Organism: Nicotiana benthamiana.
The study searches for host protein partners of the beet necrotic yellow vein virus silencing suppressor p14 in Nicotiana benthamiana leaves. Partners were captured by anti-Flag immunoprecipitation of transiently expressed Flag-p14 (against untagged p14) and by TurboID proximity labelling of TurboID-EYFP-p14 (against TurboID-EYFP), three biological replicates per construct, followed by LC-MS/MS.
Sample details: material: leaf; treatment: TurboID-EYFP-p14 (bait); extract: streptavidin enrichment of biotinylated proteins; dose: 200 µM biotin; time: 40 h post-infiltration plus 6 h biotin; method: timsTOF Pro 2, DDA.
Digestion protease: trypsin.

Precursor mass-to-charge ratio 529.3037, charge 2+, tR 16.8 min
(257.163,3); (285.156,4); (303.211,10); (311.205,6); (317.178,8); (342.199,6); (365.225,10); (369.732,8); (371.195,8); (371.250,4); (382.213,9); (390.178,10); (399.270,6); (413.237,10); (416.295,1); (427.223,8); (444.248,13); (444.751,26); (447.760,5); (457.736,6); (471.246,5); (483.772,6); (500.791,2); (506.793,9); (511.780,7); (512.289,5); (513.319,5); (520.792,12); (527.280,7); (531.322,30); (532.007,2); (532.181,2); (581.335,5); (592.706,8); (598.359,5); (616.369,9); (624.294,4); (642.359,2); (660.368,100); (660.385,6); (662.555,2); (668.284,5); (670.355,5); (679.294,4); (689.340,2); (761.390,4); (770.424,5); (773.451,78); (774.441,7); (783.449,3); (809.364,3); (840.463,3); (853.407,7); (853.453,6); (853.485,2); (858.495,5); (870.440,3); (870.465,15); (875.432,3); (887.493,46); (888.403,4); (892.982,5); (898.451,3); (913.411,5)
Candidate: GLNLEDIKR
ID confidence: 0.99
Precursor mass error: +0.1 ppm | Precursor neutral mass: 1056.593 Da
Interpreted peaks: 660.368 = y5, 773.451 = y6, 887.493 = y7, 531.322 = y4, 870.465 = y7-NH3, 444.248 = y7(2+), 520.792 = precursor-NH3(2+), 303.211 = y2, 527.280 = b5, 399.270 = y3-NH3, 471.246 = int LEDI, 513.319 = y4-H2O, 285.156 = b3, 624.294 = b6-H2O, 257.163 = a3, 500.791 = y8(2+), 642.359 = y5-H2O, 416.295 = y3